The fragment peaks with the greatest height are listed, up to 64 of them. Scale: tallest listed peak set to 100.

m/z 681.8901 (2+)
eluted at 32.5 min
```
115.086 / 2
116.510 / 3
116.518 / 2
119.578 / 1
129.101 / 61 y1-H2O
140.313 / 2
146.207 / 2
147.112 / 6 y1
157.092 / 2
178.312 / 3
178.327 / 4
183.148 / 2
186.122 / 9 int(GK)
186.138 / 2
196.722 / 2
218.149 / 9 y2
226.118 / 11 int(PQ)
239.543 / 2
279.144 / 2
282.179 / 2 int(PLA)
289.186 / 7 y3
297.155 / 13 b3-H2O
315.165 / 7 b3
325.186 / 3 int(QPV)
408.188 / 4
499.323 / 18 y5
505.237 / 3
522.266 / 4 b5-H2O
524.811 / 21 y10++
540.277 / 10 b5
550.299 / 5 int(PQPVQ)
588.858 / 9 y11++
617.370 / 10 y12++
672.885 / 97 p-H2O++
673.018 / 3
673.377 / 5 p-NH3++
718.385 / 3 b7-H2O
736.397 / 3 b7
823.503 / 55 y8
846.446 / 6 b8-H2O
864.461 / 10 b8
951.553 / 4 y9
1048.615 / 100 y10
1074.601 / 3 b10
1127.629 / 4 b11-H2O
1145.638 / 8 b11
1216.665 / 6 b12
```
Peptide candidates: {"EGKPQPVQPLAAK": "firm, 99%"}
Modifications: none | Precursor mass error: -0.8 ppm | Explained intensity: 93% | Bonds covered: 10 of 12 | Protein's organism: Rhodotorula toruloides | Observed mass: 1361.766 Da

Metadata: Species listed for the study: Yarrowia lipolytica and Rhodotorula toruloides. Digestion protease: trypsin. Fragmentation | HCD.